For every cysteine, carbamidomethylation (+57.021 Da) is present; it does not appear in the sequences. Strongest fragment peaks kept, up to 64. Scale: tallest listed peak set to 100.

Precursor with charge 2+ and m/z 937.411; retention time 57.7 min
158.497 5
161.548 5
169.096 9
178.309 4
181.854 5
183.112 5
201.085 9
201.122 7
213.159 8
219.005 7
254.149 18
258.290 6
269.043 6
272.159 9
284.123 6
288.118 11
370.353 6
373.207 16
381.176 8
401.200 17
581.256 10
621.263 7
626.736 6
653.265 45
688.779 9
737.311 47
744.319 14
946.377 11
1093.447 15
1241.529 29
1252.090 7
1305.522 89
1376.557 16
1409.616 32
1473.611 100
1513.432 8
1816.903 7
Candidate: LSAEPAPDFSDYSEM[Oxidation]AK (near certain)
Mods: oxidation on M15
Formula: C81H120N18O31S
Backbone bonds with an ion: 9 of 16
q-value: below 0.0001
Measured neutral mass: 1872.807 Da
What each peak is: internal PA (169.10), b2-18 (183.11), internal AE (201.09), b2 (201.12), b3-18 (254.15), b3 (272.16), internal APD (284.12), internal SAE (288.12), a4 (373.21), internal PAPD (381.18), b4 (401.20), y5 (581.26), y11-64^2 (621.26), y11^2 (653.27), y12^2 (688.78), y13^2 (737.31), y6 (744.32), y8 (946.38), y9 (1093.45), y11-64 (1241.53), y11 (1305.52), y12 (1376.56), y13-64 (1409.62), y13 (1473.61)

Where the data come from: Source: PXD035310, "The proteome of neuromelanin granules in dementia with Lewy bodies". The sample comes from Homo sapiens. Proteins were proteolysed with trypsin. Which instrument and fragmentation? Orbitrap Fusion Lumos and HCD.